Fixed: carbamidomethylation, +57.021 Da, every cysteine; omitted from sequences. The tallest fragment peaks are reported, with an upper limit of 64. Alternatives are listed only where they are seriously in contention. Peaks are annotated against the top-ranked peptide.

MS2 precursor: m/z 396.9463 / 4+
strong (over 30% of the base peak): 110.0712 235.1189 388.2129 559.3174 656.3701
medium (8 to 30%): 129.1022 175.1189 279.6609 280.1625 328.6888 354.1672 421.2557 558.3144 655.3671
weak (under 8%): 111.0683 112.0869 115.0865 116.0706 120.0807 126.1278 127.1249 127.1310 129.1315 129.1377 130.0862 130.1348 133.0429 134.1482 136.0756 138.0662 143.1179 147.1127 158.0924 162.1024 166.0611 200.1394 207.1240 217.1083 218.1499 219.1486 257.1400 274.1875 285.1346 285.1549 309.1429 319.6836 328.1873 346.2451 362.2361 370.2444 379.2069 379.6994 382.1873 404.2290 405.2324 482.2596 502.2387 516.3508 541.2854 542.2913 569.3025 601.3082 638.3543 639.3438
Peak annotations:
  110.07 Imm-H
  129.10 y1-H2O+
  130.09 y1-NH3+
  133.04 Imm-C(cam)
  147.11 y1+
  200.14 y2-H2O+
  218.15 y2+
  346.25 y3+
  370.24 internal GIKA
  516.35 y5+
  542.29 y10-NH3++
Leading candidate: M(ox)AEHSHCSLGIKAK
Confidence: fairly confident, 90%
Modifications: oxidation on M1; Molecular formula: C65H109N21O21S2; Calculated mass: 1583.7548 Da; Error: +0.8 ppm; Matched intensity: 25%; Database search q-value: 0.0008; Protein match: Acyl-coenzyme A synthetase ACSM2, mitochondrial (Acsm2, Q8K0L3); Position in protein: 230-243; Species: Mus musculus; Residues whose order the peaks leave open: M1-L9, G10-I11

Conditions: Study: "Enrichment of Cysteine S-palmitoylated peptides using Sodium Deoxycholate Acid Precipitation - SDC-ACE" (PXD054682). The study covers Acyrthosiphon pisum and Mus musculus. Conditions of this sample: material: tissue membrane protein fraction (pooled TMT mix of six tissues); tmt channels: kidney, heart, brain, liver, brown adipose tissue, white adipose tissue (2 replicates each), tissue mixture; extract: SDC-ACE enriched de-palmitoylated peptides; method: TMTpro labelling, high pH RP fractionation, Orbitrap Exploris 480, HCD; fraction: high pH fraction 03. Protein digestion was performed with trypsin. Note that fragmentation was by HCD.